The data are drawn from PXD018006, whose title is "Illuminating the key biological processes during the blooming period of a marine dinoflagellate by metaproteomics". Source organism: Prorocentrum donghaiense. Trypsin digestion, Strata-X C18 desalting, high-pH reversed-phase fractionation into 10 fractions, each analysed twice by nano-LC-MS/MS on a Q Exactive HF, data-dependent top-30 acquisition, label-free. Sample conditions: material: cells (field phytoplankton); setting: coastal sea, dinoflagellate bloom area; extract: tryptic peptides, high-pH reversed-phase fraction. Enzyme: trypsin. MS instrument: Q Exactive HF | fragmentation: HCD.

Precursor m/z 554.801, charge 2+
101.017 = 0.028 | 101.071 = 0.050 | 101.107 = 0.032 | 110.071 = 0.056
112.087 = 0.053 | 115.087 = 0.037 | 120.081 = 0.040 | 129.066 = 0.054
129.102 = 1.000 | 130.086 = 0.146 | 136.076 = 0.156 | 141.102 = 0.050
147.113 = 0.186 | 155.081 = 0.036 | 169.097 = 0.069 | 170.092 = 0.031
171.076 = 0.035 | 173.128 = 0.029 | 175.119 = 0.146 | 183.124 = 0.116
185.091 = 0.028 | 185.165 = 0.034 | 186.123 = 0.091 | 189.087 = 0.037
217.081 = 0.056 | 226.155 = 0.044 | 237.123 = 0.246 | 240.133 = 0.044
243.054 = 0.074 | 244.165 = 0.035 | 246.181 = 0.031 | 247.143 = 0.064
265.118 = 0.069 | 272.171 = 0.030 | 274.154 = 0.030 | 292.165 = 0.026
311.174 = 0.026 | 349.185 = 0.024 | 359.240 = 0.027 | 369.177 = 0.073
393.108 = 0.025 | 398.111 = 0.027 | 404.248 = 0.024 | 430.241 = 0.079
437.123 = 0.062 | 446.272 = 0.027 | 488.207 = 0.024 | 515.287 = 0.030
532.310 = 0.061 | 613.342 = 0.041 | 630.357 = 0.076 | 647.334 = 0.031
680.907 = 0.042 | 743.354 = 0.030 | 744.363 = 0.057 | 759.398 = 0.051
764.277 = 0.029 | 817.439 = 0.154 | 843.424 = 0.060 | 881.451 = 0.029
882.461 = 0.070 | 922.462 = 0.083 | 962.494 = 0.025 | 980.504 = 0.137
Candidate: KYGIDQGTVK (confident)
Modifications: none
Formula: C49H81N13O16
Explained intensity: 46%
Bond coverage: 8 of 9
Protein match: Cytochrome b5 heme-binding domain-containing protein (PCOR1329_LOCUS24644, A0ABN9S3P8)
Observed mass: 1107.587 Da
Order not shown by the fragments: G7-T8
Peak assignments: 101.071 (imm. Q) | 101.107 (a1) | 129.102 (y1-H2O) | 130.086 (y1-NH3) | 136.076 (imm. Y) | 147.113 (y1) | 246.181 (y2) | 274.154 (b2-H2O) | 292.165 (b2) | 349.185 (b3) | 404.248 (y4) | 532.310 (y5) | 647.334 (y6) | 744.363 (b7-H2O) | 817.439 (y8) | 962.494 (b9) | 980.504 (y9)